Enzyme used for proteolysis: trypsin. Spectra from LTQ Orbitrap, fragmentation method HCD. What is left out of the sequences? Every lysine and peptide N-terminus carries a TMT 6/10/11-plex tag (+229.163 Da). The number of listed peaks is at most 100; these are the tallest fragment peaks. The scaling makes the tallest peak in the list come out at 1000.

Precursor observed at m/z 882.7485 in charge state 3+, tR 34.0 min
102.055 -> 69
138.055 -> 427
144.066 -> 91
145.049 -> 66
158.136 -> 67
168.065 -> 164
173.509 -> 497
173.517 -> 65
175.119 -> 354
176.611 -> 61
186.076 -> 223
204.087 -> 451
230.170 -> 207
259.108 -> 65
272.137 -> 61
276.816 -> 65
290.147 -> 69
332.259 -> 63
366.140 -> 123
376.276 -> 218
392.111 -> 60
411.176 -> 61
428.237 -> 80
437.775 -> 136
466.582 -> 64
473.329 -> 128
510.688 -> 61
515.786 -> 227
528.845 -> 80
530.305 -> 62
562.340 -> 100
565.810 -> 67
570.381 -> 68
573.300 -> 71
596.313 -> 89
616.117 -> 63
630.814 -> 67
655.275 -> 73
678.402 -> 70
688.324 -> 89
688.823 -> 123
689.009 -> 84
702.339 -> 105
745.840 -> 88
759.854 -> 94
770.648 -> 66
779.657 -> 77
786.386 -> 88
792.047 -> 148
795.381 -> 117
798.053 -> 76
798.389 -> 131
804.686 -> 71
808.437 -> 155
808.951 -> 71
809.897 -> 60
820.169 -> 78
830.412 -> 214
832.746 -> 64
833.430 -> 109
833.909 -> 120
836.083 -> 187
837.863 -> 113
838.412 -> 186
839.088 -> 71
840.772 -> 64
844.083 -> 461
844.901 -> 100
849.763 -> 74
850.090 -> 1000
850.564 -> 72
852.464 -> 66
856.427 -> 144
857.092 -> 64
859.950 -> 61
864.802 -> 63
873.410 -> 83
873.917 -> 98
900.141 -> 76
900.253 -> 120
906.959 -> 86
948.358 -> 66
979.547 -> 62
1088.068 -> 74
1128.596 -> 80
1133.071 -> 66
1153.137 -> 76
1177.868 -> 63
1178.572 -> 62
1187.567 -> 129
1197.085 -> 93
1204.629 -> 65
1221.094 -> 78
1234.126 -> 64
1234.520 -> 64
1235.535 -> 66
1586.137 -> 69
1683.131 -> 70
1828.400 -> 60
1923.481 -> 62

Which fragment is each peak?
y1 +R 175.119 | y2 +D 290.147 | y9++ 515.786 | y10++ +D 573.300 | y11++ +D 630.814 | y12++ +D 688.324 | y13++ +D 745.840 | b4++ 437.775 | y2-H2O 272.137 | y3-H2O 428.237 | y15-H3PO4++ 837.863 | b9-H3PO4++ 702.339 | b10-H3PO4++ 759.854 | b12-H3PO4++ 844.901 | b18-H3PO4++ 1187.567 | p-H3PO4+++ 850.090 | cleaved tag 230.170 | y12++ 13C 688.823

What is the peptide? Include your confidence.
* TAKDS[Phospho]DDDDDVAVTVDRDR | 99%

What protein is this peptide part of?
Syntaxin-1A (STX1A, Q16623), residues 10 to 28.

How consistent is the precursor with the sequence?
Theory gives m/z 882.7481; the error is then +0.5 ppm.

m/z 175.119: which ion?
For m/z 175.119, the assignment is y1: the last residue (R), charge 1+.

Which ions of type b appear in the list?
b4.